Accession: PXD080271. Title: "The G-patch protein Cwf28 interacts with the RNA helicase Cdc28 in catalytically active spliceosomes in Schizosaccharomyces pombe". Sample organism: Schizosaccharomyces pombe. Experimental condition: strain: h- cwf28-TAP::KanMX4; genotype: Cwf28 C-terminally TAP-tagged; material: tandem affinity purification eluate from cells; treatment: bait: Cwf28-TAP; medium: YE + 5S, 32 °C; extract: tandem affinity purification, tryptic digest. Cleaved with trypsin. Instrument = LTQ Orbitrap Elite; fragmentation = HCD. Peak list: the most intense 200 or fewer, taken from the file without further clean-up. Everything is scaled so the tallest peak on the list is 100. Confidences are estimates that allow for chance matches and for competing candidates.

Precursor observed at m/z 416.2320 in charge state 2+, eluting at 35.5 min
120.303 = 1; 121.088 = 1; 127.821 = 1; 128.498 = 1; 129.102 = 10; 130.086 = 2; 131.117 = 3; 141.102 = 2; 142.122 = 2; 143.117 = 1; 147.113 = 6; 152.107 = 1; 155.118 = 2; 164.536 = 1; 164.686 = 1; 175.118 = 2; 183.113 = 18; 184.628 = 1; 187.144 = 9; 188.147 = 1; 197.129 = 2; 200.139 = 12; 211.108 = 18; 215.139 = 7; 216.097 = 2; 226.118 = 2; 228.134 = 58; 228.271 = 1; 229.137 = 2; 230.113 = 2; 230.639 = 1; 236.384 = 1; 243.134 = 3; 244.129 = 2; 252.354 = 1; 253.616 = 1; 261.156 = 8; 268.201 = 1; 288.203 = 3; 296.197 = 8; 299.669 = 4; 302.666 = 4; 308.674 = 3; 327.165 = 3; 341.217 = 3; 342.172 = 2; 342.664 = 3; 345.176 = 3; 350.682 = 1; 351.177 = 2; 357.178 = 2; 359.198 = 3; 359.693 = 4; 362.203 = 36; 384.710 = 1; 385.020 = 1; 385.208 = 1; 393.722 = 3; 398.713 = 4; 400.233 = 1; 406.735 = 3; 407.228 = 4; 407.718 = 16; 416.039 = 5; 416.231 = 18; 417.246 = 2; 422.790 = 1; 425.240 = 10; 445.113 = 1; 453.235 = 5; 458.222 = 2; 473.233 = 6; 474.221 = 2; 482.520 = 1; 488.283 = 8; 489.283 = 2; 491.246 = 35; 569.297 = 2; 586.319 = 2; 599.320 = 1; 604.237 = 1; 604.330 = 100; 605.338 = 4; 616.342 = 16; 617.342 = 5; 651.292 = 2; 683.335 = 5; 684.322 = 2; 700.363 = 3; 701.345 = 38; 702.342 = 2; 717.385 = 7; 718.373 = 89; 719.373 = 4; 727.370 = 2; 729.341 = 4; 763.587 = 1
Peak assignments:
129.102 y(1)-H2O
130.086 y(1)-NH3
147.113 y(1)
200.139 a(2)
211.108 b(2)-NH3
215.139 LE-CO internal
216.097 TN internal
228.134 b(2)
229.137 b(2) 13C
243.134 LE internal
244.129 y(2)-NH3
261.156 y(2)
302.666 y(5)++
341.217 b(3)
345.176 y(3)-NH3
350.682 y(6)-H2O++
351.177 y(6)-NH3++
357.178 NLE internal
359.693 y(6)++
362.203 y(3)
407.228 precursor-H2O++
407.718 precursor-NH3++
416.231 precursor++
453.235 b(4)-NH3
458.222 NLET internal
473.233 y(4)-H2O
474.221 y(4)-NH3
491.246 y(4)
586.319 y(5)-H2O
604.330 y(5)
605.338 y(5) 13C
700.363 y(6)-H2O
701.345 y(6)-NH3
702.342 y(6)-NH3 13C
718.373 y(6)
719.373 y(6) 13C
Ranked matches:
- LNLETNK, probability 99%
Molecular formula: C35H62N10O13
Theoretical neutral mass: 830.4498 Da
Error: -0.4 ppm
Matched intensity: 74%
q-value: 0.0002
Order not shown by the fragments: none